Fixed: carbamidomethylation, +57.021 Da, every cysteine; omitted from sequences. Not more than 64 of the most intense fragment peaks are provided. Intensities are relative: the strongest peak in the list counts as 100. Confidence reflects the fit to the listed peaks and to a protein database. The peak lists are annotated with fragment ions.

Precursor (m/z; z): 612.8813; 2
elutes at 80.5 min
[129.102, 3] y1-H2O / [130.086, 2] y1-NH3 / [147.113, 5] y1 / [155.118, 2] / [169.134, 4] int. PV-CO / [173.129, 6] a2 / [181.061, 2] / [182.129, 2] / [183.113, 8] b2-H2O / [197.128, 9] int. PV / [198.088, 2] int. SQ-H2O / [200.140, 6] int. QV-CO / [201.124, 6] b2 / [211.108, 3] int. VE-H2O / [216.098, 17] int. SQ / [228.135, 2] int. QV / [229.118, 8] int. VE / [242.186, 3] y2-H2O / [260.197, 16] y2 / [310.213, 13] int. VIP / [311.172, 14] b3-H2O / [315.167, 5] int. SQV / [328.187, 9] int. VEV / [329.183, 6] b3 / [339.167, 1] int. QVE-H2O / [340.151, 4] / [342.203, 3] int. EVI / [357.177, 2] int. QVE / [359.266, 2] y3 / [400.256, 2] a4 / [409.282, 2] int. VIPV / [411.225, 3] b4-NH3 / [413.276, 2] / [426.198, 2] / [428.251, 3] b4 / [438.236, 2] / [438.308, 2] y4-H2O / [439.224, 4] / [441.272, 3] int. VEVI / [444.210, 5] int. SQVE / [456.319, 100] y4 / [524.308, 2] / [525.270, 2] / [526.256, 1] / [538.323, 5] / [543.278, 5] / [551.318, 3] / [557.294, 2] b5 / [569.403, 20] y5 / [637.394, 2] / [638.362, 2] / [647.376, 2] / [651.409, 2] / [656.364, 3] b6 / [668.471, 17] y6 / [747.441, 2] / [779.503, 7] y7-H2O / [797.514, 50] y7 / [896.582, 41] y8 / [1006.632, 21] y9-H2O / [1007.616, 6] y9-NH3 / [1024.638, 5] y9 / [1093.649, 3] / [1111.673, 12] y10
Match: ISQVEVIPVLK
Probability correct: 0.99
Modified residues: none
Molecular formula: C57H101N13O16
Backbone bonds with an ion: 10 of 10
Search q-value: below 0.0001
Source protein: Fibrous sheath-interacting protein 2 (g.27574, A0A1B6EJS3)

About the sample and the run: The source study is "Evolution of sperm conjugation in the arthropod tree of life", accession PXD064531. Sample details: organism: Cuerna striata; material: spermatostyles (pooled from several males); extract: SDS-PAGE gel slice, in-gel tryptic digest; fraction: gel slice 2. Peptides were generated by digestion with trypsin. The data come from Orbitrap Fusion Lumos.